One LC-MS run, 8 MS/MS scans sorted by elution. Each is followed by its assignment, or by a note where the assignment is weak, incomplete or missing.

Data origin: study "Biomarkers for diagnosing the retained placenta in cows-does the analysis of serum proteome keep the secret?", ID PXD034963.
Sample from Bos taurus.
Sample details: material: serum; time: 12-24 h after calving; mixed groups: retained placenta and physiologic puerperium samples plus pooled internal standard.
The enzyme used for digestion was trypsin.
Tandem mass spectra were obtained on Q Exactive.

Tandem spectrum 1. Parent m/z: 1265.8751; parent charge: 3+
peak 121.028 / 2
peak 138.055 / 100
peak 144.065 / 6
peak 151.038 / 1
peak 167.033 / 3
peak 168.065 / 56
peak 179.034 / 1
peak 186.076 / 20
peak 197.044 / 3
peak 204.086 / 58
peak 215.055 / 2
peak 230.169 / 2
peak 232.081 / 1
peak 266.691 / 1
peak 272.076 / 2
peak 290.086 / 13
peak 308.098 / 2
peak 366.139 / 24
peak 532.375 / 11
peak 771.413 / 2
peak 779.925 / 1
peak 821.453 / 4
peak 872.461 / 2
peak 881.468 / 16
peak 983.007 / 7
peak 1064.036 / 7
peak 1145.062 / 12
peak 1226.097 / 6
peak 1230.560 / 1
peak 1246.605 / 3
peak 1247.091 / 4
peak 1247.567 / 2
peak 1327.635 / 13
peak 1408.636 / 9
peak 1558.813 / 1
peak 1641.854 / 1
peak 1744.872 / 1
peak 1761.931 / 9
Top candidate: no peptide assigned
Measured neutral mass: 3794.603 Da

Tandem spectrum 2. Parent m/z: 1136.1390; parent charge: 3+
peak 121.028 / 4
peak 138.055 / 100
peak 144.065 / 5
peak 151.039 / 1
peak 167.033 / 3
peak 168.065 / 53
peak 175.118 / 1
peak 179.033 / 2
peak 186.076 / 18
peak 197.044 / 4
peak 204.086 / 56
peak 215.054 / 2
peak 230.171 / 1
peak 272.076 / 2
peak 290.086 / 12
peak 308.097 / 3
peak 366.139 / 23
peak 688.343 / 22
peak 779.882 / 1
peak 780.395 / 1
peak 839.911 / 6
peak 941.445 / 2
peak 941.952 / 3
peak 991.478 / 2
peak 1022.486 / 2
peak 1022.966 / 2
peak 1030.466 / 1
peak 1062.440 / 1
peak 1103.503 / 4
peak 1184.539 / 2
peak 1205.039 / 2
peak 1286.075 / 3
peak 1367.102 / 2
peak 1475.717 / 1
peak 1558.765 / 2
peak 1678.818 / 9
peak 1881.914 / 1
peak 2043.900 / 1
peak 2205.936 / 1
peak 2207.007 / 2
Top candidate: [TMT6plex]-EN[Glycan:HexNAc4Hex5NeuGc1]ISDPTSPMR selected as M+1
Confidence in the match: 90%
Mods: a TMT 6/10/11-plex tag on the N-terminus and an N-glycan of composition HexNAc4Hex5NeuGc1 on N2
Cleavages seen: 2 of 10
Protein's organism: Bos taurus
Measured neutral mass: 3405.395 Da (M+1 peak)
Peaks accounted for: HexNAc fragment at 138.055, HexNAc at 204.086, HexNAc-2H2O at 168.065, HexHexNAc at 366.139, y6 at 688.343, HexNAc-H2O at 186.076, NeuGc-H2O at 290.086, Y1 at 1678.818, Y1^2 at 839.911, HexNAc fragment at 144.065, Y4^2 at 1103.503, Y2^2+i at 941.952, NeuGc at 308.097, Y2^2 at 941.445, Y3^2 at 1022.486, Y5^2 at 1184.539, y1 at 175.118, intact tag at 230.171, Y2 at 1881.914, Y0 at 1475.717

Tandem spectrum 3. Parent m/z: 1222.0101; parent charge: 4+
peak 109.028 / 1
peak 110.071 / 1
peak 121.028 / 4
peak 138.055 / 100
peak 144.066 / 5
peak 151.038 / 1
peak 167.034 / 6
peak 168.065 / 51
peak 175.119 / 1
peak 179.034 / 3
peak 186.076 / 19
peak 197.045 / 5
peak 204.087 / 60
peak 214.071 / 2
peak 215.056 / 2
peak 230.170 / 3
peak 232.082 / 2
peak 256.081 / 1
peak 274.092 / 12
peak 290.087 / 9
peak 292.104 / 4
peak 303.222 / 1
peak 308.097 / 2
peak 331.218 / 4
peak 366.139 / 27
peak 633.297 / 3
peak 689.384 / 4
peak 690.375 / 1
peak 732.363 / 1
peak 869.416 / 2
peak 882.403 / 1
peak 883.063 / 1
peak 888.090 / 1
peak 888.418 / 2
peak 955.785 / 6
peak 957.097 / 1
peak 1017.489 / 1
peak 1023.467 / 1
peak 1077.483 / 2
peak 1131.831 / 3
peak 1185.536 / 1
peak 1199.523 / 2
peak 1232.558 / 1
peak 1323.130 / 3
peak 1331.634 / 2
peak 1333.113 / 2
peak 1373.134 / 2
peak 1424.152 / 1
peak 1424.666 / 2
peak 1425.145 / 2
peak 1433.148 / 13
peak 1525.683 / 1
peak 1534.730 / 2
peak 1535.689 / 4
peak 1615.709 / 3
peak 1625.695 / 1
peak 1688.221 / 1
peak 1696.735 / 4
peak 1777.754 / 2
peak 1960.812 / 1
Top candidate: [TMT6plex]-TPFNPN[Glycan:HexNAc4Hex5NeuAc1NeuGc1]HTYESEFHVSQNER selected as M+2
Confidence in the match: 90%
Mods: a TMT 6/10/11-plex tag on the N-terminus and an N-glycan of composition HexNAc4Hex5NeuAc1NeuGc1 on N6
Cleavages seen: 8 of 19
Measured neutral mass: 4884.011 Da (M+2 peak)
Peaks accounted for: HexNAc fragment at 138.055, HexNAc at 204.087, HexNAc-2H2O at 168.065, HexHexNAc at 366.139, HexNAc-H2O at 186.076, Y1^2 at 1433.148, NeuAc-H2O at 274.092, NeuGc-H2O at 290.087, Y1^3 at 955.785, HexNAc fragment at 144.066, b4 at 689.384, NeuAc at 292.104, b1 at 331.218, Y4^2 at 1696.735, y5 at 633.297, intact tag at 230.170, Y3^2 at 1615.709, Y2^2 at 1534.730, b13-H2O^2 at 888.418, NeuGc at 308.097, Y0^2 at 1331.634, Y3^3 at 1077.483, y7 at 869.416, Y5^2 at 1777.754, y10 at 1232.558, Y2^3 at 1023.467, y1 at 175.119, y6 at 732.363, y13 at 1625.695, Y5^3 at 1185.536, Y0^3 at 888.090, Imm-H at 110.071, a1 at 303.222

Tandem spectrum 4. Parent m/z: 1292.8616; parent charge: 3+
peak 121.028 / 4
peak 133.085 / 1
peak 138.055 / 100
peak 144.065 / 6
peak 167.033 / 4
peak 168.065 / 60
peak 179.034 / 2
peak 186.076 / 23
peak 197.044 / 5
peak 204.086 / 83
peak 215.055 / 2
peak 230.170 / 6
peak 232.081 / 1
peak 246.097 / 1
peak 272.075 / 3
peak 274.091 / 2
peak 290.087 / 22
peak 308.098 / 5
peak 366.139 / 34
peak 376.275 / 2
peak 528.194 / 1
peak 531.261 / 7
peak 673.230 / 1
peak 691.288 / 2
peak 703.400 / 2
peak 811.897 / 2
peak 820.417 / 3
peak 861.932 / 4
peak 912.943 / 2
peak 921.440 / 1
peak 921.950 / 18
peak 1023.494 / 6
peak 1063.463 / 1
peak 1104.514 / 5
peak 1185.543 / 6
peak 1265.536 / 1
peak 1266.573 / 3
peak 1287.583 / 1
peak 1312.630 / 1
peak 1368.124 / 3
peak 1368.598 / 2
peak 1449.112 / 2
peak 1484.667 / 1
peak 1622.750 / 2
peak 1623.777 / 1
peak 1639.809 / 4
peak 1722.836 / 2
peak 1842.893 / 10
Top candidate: [TMT6plex]-EGDC[Carbamidomethyl]PFQSN[Glycan:HexNAc4Hex5NeuGc2]K[TMT6plex]
Confidence in the match: 90%
Mods: a TMT 6/10/11-plex tag on the N-terminus, carbamidomethylation on C4, an N-glycan of composition HexNAc4Hex5NeuGc2 on N9 and a TMT 6/10/11-plex tag on K10
Error: -1.8 ppm
Cleavages seen: 4 of 9
Measured neutral mass: 3875.563 Da
Peaks accounted for: HexNAc fragment at 138.055, HexNAc at 204.086, HexNAc-2H2O at 168.065, HexHexNAc at 366.139, HexNAc-H2O at 186.076, NeuGc-H2O at 290.087, Y1^2 at 921.950, Y1 at 1842.893, b3 at 531.261, HexNAc fragment at 144.065, Y4^2 at 1185.543, intact tag at 230.170, Y2^2 at 1023.494, Y3^2 at 1104.514, NeuGc at 308.098, Y0 at 1639.809, Y0^2 at 820.417, Y5^2 at 1266.573, y1 at 376.275, b4 at 691.288, b7 at 1063.463, Hex2HexNAc at 528.194

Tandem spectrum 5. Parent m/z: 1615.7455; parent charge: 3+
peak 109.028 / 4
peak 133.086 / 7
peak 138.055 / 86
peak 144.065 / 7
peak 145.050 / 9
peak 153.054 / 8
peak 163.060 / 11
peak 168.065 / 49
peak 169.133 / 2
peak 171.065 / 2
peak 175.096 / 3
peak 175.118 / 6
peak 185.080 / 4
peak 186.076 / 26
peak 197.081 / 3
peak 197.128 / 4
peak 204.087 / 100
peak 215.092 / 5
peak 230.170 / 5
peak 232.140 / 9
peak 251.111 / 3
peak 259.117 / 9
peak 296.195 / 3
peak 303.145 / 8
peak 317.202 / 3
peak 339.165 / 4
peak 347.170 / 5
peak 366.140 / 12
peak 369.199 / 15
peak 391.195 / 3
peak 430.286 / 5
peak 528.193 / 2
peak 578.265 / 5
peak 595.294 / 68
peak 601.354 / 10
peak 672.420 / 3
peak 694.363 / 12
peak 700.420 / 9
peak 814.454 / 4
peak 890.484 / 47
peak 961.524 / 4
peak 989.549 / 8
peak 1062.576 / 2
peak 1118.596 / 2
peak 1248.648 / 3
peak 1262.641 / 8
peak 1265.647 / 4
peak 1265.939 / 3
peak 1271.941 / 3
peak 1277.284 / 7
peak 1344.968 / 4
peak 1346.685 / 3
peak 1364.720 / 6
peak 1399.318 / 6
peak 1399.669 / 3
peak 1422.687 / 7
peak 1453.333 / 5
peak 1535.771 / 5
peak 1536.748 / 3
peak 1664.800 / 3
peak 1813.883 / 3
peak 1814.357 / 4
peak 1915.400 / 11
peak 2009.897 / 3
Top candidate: [TMT6plex]-SLGNVN[Glycan:HexNAc2Hex5]FTVSAEAVESQELC[Carbamidomethyl]GSEVPVVPEHGR selected as M+2
Confidence in the match: 90%
Mods: a TMT 6/10/11-plex tag on the N-terminus, an N-glycan of composition HexNAc2Hex5 on N6 and carbamidomethylation on C20
Cleavages seen: 19 of 31
Protein's organism: Bos taurus
Measured neutral mass: 4844.215 Da (M+2 peak)
Peaks accounted for: HexNAc at 204.087, HexNAc fragment at 138.055, y5 at 595.294, HexNAc-2H2O at 168.065, y8 at 890.484, HexNAc-H2O at 186.076, y3 at 369.199, HexHexNAc at 366.140, y6 at 694.363, b4 at 601.354, y2 at 232.140, b5 at 700.420, y9 at 989.549, y12 at 1262.641, HexNAc fragment at 144.065, Y1^3 at 1277.284, y13 at 1422.687, y1 at 175.118, intact tag at 230.170, y14 at 1535.771, y5-NH3 at 578.265, b2 at 430.286, internal VP at 197.128, b7 at 961.524, b6 at 814.454, internal VPV at 296.195, b1 at 317.202, a5 at 672.420, Y0^2 at 1813.883, y15 at 1664.800, y10 at 1118.596, Hex2HexNAc at 528.193, internal VP-CO at 169.133, b8 at 1062.576

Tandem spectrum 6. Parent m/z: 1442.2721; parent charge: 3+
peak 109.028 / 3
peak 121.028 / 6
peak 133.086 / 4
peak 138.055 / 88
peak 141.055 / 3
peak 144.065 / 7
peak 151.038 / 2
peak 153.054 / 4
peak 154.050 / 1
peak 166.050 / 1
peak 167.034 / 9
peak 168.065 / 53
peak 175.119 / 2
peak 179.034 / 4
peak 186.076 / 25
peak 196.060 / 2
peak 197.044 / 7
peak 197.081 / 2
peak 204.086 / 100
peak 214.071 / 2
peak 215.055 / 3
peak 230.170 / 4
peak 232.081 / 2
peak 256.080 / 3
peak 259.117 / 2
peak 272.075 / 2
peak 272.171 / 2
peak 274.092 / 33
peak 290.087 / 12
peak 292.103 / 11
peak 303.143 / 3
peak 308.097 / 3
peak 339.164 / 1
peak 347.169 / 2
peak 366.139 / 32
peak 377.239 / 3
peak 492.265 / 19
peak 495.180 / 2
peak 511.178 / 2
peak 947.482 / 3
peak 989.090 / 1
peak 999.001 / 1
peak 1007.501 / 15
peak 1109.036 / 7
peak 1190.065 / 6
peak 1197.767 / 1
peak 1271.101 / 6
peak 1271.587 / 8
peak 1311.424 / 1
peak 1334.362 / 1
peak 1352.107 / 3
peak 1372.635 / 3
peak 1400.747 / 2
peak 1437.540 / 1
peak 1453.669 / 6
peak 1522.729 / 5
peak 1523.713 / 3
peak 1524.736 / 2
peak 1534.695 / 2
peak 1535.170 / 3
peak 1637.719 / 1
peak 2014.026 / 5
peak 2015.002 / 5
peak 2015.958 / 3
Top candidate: [TMT6plex]-FDPVTGEVN[Glycan:HexNAc4Hex5NeuAc2NeuGc1]STYPR selected as M+2
Confidence in the match: 90%
Mods: a TMT 6/10/11-plex tag on the N-terminus and an N-glycan of composition HexNAc4Hex5NeuAc2NeuGc1 on N9
Cleavages seen: 4 of 13
Protein's organism: Bos taurus
Measured neutral mass: 4323.794 Da (M+2 peak)
Peaks accounted for: HexNAc at 204.086, HexNAc fragment at 138.055, HexNAc-2H2O at 168.065, NeuAc-H2O at 274.092, HexHexNAc at 366.139, HexNAc-H2O at 186.076, b2 at 492.265, Y1^2 at 1007.501, NeuGc-H2O at 290.087, NeuAc at 292.103, HexNAc fragment at 144.065, Y2^2 at 1109.036, Y4^2 at 1271.101, Y3^2 at 1190.065, Y1 at 2014.026, b12-NH3 at 1522.729, intact tag at 230.170, Y5^2 at 1352.107, NeuGc at 308.097, b1 at 377.239, y2 at 272.171, y1 at 175.119

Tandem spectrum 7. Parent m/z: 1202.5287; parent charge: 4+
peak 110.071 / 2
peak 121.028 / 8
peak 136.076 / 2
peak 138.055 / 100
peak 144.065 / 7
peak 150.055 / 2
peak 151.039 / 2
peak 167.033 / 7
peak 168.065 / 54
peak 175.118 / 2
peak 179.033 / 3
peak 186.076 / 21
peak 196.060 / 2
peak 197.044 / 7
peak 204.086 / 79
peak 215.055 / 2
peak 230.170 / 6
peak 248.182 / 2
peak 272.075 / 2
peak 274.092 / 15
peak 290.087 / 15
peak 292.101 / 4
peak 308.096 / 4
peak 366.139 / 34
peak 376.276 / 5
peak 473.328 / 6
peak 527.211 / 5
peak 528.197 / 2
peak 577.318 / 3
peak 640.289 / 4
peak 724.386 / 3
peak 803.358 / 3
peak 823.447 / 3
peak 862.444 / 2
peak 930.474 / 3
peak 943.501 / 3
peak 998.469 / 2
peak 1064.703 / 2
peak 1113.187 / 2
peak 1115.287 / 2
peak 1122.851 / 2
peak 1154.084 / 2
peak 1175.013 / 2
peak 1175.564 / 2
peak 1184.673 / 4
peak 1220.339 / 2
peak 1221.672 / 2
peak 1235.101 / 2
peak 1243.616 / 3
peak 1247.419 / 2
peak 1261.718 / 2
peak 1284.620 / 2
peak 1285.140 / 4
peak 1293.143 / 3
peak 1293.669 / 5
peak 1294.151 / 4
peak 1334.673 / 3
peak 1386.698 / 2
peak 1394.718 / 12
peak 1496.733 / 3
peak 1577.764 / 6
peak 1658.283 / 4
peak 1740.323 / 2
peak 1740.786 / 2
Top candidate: [TMT6plex]-FAEFVN[Glycan:HexNAc4Hex5NeuAc1NeuGc1]ASAAYELGTVHNLFR selected as M+1
Confidence in the match: 90%
Mods: a TMT 6/10/11-plex tag on the N-terminus and an N-glycan of composition HexNAc4Hex5NeuAc1NeuGc1 on N6
Cleavages seen: 5 of 20
Protein's organism: Bos taurus
Measured neutral mass: 4806.086 Da (M+1 peak)
Peaks accounted for: HexNAc fragment at 138.055, HexNAc at 204.086, HexNAc-2H2O at 168.065, HexHexNAc at 366.139, HexNAc-H2O at 186.076, NeuGc-H2O at 290.087, NeuAc-H2O at 274.092, Y1^2 at 1394.718, HexNAc fragment at 144.065, intact tag at 230.170, Y4^2 at 1658.283, NeuAc at 292.101, NeuGc at 308.096, b5 at 823.447, b4 at 724.386, b3 at 577.318, y8 at 943.501, Hex2HexNAc at 528.197, y1 at 175.118, Imm-Y at 136.076, Y0^3 at 862.444, Imm-H at 110.071

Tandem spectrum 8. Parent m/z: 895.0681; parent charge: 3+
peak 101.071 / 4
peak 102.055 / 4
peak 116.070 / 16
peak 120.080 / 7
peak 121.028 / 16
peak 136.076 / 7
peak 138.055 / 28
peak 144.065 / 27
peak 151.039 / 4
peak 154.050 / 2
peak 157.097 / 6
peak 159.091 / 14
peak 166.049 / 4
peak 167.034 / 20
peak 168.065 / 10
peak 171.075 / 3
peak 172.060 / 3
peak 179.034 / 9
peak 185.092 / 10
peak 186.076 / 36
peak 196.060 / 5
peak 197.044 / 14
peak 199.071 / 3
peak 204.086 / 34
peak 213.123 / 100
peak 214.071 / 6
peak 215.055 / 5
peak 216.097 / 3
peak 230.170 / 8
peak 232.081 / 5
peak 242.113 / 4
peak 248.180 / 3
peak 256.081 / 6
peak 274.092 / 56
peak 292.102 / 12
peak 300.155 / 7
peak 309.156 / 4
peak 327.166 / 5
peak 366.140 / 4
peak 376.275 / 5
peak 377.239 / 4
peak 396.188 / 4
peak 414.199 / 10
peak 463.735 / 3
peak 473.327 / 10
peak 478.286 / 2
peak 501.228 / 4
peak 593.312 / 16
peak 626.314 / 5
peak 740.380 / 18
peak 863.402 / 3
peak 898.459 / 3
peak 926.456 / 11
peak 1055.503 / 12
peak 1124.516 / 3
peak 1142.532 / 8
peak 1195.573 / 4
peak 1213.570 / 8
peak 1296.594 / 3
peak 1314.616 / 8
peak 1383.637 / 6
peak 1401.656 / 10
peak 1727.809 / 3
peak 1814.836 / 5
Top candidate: not identified
Measured neutral mass: 2682.182 Da